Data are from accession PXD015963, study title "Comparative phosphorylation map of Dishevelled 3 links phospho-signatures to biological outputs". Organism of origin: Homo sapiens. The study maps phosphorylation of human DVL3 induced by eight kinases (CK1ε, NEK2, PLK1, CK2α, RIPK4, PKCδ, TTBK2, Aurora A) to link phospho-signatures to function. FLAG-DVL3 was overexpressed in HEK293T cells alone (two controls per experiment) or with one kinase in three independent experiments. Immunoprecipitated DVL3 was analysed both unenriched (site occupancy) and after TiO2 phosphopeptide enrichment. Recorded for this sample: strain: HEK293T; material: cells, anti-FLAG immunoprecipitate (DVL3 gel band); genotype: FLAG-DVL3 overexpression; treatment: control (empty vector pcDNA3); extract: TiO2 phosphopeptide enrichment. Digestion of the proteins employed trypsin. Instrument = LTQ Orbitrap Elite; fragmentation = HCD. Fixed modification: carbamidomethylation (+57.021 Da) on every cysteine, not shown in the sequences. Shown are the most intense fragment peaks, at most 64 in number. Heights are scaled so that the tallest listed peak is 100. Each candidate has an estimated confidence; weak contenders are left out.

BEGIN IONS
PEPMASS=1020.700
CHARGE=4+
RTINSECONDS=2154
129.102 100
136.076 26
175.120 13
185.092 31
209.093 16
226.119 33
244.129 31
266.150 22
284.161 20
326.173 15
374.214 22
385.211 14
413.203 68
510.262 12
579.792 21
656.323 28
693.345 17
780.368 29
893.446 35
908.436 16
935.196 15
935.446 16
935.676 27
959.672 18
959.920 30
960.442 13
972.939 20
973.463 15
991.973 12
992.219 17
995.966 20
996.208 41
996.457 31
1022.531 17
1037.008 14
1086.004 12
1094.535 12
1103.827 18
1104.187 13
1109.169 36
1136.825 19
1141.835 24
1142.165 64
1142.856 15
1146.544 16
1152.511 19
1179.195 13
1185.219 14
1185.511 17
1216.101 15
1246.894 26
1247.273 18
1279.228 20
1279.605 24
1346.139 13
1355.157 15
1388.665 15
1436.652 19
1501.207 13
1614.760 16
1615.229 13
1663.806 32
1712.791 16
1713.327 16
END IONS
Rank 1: DKPSVEPVEEYDYEDLKESSNS[+79.9663]VSNHQLSGFDQAR selected as M+1, probability 0.25; DKPSVEPVEEYDYEDLKESSNSVS[+79.9663]NHQLSGFDQAR selected as M+1, probability 0.20; DKPSVEPVEEYDYEDLKESS[+79.9663]NSVSNHQLSGFDQAR selected as M+1, probability 0.20; DKPSVEPVEEYDYEDLKES[+79.9663]SNSVSNHQLSGFDQAR selected as M+1, probability 0.20
The site of the modification is ambiguous.
Organism: Homo sapiens
Neutral mass: 4078.771 Da (M+1 peak)
Annotation for the leading candidate: y1 +R 175.120, y3 +QA 374.214, y7 780.368, y8 +L 893.446, y10^2 +HQ 579.792, y29^3 1141.835, y32^3 +SVE 1246.894, y33^3 +P 1279.228, y33^4 959.672, b2 +DK 244.129, b6 656.323, y17-98^2 908.436, y18-98^2 972.939, y19-98^2 1037.008, b2-18 226.119, b5-17 510.262, precursor-98^4 995.966, int PSV-18 266.150, int PSV 284.161, int VEP 326.173, int PSVE 413.203, Imm-Y 136.076, y33^4 M+1 959.920, precursor-98^4 M+1 996.208, precursor-98^4 M+2 996.457, y29^3 M+1 1142.165